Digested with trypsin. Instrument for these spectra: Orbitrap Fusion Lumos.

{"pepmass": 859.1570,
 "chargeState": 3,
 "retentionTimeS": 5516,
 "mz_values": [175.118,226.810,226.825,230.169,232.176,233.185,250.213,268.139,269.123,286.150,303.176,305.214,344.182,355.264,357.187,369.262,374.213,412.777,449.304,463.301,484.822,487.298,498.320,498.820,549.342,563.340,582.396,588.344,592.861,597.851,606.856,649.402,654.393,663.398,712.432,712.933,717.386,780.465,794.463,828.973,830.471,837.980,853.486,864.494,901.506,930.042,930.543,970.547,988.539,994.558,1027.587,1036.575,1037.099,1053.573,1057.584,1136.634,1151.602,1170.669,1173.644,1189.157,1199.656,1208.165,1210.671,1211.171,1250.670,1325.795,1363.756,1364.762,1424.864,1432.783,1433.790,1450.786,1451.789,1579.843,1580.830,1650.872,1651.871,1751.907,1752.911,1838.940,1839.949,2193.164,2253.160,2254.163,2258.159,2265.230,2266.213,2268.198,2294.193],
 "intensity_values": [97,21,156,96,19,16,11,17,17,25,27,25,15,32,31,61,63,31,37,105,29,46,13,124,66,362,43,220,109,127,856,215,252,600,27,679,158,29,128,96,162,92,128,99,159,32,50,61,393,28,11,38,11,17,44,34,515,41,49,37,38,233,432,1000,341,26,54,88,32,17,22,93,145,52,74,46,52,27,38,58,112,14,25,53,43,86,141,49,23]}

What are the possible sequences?
[TMTpro]-K[TMTpro]STAESIVYSALETLAQR
Confidence: almost certain, 99%
Not ruled out: none

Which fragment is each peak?
175.12,y1
286.15,y2-NH3
303.18,y2
305.21,tag ion
344.18,int. LET
357.19,y3-NH3
369.26,b1++
374.21,y3
412.78,b2++
463.30,b3++
487.30,y4
498.82,b4++
563.34,b5++
588.34,y5
597.85,b6-H2O++
606.86,b6++
654.39,b7-H2O++
663.40,b7++
712.93,b8++
717.39,y6
794.46,b9++
828.97,b10-H2O++
830.47,y7
837.98,b10++
853.49,parent-NH3+++
864.49,b11-H2O++
901.51,y8
930.04,b12++
930.54,b12++ iso1
988.54,y9
994.56,b13++
1036.58,b14-NH3++
1151.60,y10
1250.67,y11
1325.80,b7
1363.76,y12
1364.76,y12 iso1
1424.86,b8
1432.78,y13-H2O
1433.79,y13-H2O iso1
1450.79,y13
1451.79,y13 iso1
1579.84,y14
1650.87,y15
1651.87,y15 iso1
1751.91,y16
1752.91,y16 iso1
1838.94,y17
1839.95,y17 iso1